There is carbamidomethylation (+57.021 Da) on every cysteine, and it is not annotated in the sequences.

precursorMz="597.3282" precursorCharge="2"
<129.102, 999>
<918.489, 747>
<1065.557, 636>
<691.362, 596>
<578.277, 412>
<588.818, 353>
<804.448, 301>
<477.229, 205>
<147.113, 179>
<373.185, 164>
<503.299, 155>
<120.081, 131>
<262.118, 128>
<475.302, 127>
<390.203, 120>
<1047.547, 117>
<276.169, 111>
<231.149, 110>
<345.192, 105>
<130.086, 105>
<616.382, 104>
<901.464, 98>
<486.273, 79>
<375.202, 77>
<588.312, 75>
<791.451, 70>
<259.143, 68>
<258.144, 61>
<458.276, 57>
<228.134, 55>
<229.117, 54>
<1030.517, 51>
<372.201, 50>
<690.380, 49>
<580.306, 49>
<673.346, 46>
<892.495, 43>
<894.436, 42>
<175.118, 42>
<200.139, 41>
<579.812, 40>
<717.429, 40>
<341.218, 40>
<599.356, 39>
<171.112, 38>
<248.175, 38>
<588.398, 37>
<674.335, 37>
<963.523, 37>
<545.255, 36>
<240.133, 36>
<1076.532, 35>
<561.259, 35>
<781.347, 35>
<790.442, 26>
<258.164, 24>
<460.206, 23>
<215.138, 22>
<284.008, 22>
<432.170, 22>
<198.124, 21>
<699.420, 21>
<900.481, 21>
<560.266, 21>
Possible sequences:
  KFNILTSNQ(+0.98)K: 0.98
Molecular formula: C53H88N14O17 | Precursor error: -2.8 ppm | Explained intensity: 69% | Measured neutral mass: 1192.642 Da | Order not fixed by the main ion series: N3-I4, S7-Q9
Marked peaks: 120.081 Imm-F, 129.102 y1-H2O, 130.086 y1-NH3, 147.113 y1, 200.139 int NI-CO, 215.138 int LT, 228.134 int NI, 248.175 a2, 258.144 y2-H2O, 259.143 b2-NH3, 262.118 int FN, 276.169 b2, 341.218 int NIL, 372.201 b3-H2O, 373.185 b3-NH3, 375.202 int FNI, 432.170 int TSNQ(+0.98), 460.206 y4-NH3, 475.302 a4, 477.229 y4, 486.273 b4-NH3, 503.299 b4, 560.266 y5-H2O, 578.277 y5, 588.818 precursor-NH3++, 599.356 b5-NH3, 616.382 b5, 673.346 y6-H2O, 674.335 y6-NH3, 691.362 y6, 699.420 b6-H2O, 717.429 b6, 1030.517 b9-NH3, 1047.547 b9, 1065.557 y9

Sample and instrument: The biological source of the sample is Homo sapiens. For digestion, trypsin was used. Method used for fragmentation: HCD.